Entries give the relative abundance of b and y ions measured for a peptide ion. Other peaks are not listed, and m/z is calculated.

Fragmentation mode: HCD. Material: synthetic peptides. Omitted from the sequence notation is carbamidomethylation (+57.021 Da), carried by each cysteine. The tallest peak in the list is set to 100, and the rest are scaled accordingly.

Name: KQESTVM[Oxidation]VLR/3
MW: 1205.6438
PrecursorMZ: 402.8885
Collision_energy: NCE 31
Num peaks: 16
175.119 60 y1+
194.139 1 y3++
257.161 4 b2+
267.657 5 y4++
287.645 1 b5++
288.203 30 y2+
317.191 6 y5++
386.203 16 b3+
387.271 56 y3+
410.697 1 b7++
473.235 9 b4+
534.307 100 y4+
574.283 45 b5+
633.375 7 y5+
734.423 1 y6+
820.387 1 b7+

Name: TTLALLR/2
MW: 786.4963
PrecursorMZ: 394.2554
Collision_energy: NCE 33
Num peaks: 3
175.119 100 y1+
288.203 25 y2+
401.287 50 y3+

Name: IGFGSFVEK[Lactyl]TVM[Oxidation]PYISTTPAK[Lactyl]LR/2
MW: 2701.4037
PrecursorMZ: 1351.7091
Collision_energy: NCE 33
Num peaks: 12
175.119 17 y1+
288.203 4 y2+
656.409 34 y5+
757.457 8 y6+
837.414 5 b8+
858.504 6 y7+
945.536 30 y8+
1058.620 13 y9+
1318.737 100 y11+
1465.772 16 y12+
1564.840 9 y13+
1665.888 8 y14+

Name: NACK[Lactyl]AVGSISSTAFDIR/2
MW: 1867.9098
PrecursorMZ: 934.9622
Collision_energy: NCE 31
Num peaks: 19
175.119 22 y1+
186.087 12 b2+
288.203 62 y2+
346.118 1 b3+
403.230 6 y3+
550.298 6 y4+
617.271 1 b5+
621.336 2 y5+
722.383 9 y6+
773.361 10 b7+
809.415 11 y7+
896.447 30 y8+
1009.531 14 y9+
1096.563 21 y10+
1153.585 100 y11+
1248.589 1 b12+
1252.653 44 y12+
1323.690 39 y13+
1523.806 6 y14+

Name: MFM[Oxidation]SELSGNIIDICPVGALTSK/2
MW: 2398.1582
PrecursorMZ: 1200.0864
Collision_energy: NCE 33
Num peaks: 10
147.113 21 y1+
234.145 14 y2+
279.116 22 b2+
335.193 24 y3+
426.152 29 b3+
448.277 27 y4+
519.314 16 y5+
576.335 58 y6+
642.226 11 b5+
772.456 100 y8+

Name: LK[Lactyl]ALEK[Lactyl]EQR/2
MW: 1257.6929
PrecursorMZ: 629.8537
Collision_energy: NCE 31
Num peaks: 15
175.119 33 y1+
303.178 9 y2+
314.207 52 b2+
385.245 29 b3+
432.220 14 y3+
437.735 3 y6++
498.329 1 b4+
542.798 2 b8++
573.312 14 y8++
627.371 1 b5+
632.336 16 y4+
761.379 16 y5+
874.463 39 y6+
945.500 100 y7+
1145.616 6 y8+

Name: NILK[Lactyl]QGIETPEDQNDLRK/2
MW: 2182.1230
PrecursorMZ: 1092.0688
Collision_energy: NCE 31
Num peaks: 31
147.113 2 y1+
228.134 81 b2+
303.214 4 y2+
341.218 61 b3+
416.298 31 y3+
531.325 13 y4+
541.334 54 b4+
645.368 5 y5+
648.346 4 b11++
669.393 15 b5+
726.414 19 b6+
729.365 2 y12++
773.426 40 y6+
821.905 5 y14++
839.499 21 b7+
888.453 9 y7+
921.963 30 y15++
968.541 7 b8+
978.505 22 y16++
1035.047 15 y17++
1069.589 35 b9+
1114.549 100 y9+
1215.596 48 y10+
1295.684 1 b11+
1344.639 42 y11+
1410.711 3 b12+
1457.723 11 y12+
1514.745 59 y13+
1642.803 25 y14+
1842.919 8 y15+
1956.003 6 y16+

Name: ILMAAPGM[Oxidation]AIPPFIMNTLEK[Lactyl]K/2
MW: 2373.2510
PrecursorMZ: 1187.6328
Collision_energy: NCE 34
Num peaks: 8
147.113 23 y1+
227.175 37 b2+
347.229 15 y2+
358.216 16 b3+
801.400 12 b8+
935.487 10 y7+
1292.692 10 y10+
1389.745 100 y11+

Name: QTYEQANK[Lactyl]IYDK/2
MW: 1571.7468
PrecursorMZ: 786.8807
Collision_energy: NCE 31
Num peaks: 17
147.113 100 y1+
230.114 13 b2+
262.140 27 y2+
393.177 4 b3+
425.203 32 y3+
522.219 9 b4+
538.287 13 y4+
590.796 1 y9++
650.278 1 b5+
672.328 9 y10++
721.315 1 b6+
738.403 15 y5+
852.446 17 y6+
923.483 17 y7+
1051.542 23 y8+
1180.584 12 y9+
1343.648 7 y10+

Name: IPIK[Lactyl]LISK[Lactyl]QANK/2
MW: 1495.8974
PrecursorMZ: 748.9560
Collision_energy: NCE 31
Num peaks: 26
147.113 60 y1+
211.144 96 b2+
261.156 41 y2+
324.228 16 b3+
332.193 29 y3+
460.251 16 y4+
519.334 1 b8++
524.344 100 b4+
587.346 8 y9++
618.882 8 b10++
637.428 56 b5+
643.888 15 y10++
660.367 34 y5+
692.414 92 y11++
747.400 74 y6+
750.512 17 b6+
837.544 2 b7+
860.484 72 y7+
973.568 78 y8+
1037.661 1 b8+
1165.719 3 b9+
1173.684 75 y9+
1236.756 4 b10+
1286.768 41 y10+
1350.799 2 b11+
1383.821 10 y11+

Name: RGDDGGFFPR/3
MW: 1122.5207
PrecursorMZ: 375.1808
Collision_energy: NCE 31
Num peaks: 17
136.589 5 y2++
175.119 97 y1+
210.124 4 y3++
222.596 1 b4++
251.106 3 b5++
272.172 73 y2+
283.658 4 y4++
329.157 22 b3+
353.151 6 b7++
419.240 100 y3+
444.184 26 b4+
501.205 26 b5+
558.227 81 b6+
566.309 20 y4+
623.330 8 y5+
705.295 19 b7+
949.416 1 b9+

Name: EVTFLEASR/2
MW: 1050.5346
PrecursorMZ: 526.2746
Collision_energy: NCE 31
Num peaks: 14
175.119 44 y1+
229.118 50 b2+
262.151 18 y2+
288.161 3 y5++
330.166 12 b3+
333.188 46 y3+
361.695 5 y6++
412.219 3 y7++
462.231 76 y4+
575.315 96 y5+
722.383 50 y6+
823.431 100 y7+
877.430 1 b8+
922.499 2 y8+